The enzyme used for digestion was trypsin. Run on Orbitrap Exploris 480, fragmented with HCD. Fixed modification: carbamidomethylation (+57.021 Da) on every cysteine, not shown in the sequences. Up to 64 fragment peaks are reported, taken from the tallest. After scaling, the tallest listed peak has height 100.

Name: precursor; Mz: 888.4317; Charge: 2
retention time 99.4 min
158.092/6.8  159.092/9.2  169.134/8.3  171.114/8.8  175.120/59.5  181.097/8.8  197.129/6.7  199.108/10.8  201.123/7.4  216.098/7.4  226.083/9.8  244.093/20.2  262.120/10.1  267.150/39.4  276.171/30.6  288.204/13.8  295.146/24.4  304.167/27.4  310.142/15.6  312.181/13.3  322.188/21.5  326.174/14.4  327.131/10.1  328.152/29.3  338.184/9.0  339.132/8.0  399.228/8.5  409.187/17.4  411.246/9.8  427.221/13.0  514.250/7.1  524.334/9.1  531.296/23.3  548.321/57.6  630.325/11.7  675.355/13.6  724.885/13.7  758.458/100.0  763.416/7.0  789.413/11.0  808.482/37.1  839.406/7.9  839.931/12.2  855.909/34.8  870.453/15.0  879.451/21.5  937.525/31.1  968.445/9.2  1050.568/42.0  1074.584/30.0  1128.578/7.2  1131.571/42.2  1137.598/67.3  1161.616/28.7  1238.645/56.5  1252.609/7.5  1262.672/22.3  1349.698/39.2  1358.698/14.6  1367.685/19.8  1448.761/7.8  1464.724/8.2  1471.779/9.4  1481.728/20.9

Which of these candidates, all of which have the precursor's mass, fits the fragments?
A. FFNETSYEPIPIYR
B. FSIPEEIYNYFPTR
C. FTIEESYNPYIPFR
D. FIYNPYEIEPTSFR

Candidate A.

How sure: 90%
What each peak is:
m/z 158.09: y(1)-NH3
m/z 175.12: y(1)
m/z 216.10: int. NE-CO
m/z 226.08: int. NE-H2O
m/z 244.09: int. NE
m/z 262.12: int. FN
m/z 267.15: a(2)
m/z 295.15: b(2)
m/z 338.18: y(2)
m/z 409.19: b(3)
m/z 531.30: y(4)-NH3
m/z 548.32: y(4)
m/z 758.46: y(6)
m/z 1050.57: y(8)
m/z 1137.60: y(9)
m/z 1238.65: y(10)
m/z 1367.69: y(11)
m/z 1481.73: y(12)